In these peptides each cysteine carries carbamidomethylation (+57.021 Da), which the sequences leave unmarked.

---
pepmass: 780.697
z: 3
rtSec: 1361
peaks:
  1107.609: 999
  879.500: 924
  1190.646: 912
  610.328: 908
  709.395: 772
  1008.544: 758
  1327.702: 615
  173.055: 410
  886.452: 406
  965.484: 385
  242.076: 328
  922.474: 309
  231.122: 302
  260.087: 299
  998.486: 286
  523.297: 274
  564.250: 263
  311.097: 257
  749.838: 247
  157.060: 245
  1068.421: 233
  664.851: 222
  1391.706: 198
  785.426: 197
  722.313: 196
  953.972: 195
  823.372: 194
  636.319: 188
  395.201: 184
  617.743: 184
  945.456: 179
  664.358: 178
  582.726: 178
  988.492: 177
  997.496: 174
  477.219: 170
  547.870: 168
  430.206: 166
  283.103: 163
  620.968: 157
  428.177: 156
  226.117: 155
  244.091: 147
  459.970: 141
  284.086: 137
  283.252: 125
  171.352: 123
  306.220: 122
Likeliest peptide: GDSSSASDNKHM(ox)VEVAVSKYGR - very high, 99%
Mods: oxidation on M12
Calculated monoisotopic mass: 2339.0812 Da
Taxon: Flavobacterium johnsoniae
Interpreted peaks: b2 (173.055) | b3-H2O (242.076) | b3 (260.087) | y3 (395.201) | y4 (523.297) | y5 (610.328) | y6 (709.395) | y8 (879.500) | y17-NH3²⁺ (945.456) | y17²⁺ (953.972) | y18-CH4SO²⁺ (965.484) | y18-H2O²⁺ (988.492) | y18²⁺ (997.496) | y9 (1008.544) | b11-H2O (1068.421) | y10 (1107.609) | y11-CH4SO (1190.646) | y12-CH4SO (1327.702) | y12 (1391.706)

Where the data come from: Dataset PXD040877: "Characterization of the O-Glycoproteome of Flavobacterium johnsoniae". Sample origin: Flavobacterium johnsoniae UW101. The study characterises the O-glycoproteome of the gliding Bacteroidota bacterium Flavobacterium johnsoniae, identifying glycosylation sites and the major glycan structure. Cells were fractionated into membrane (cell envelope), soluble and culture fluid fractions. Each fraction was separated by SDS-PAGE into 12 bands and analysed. Digestion was done with trypsin. The mass spectrometer used for acquisition was Orbitrap Fusion Lumos.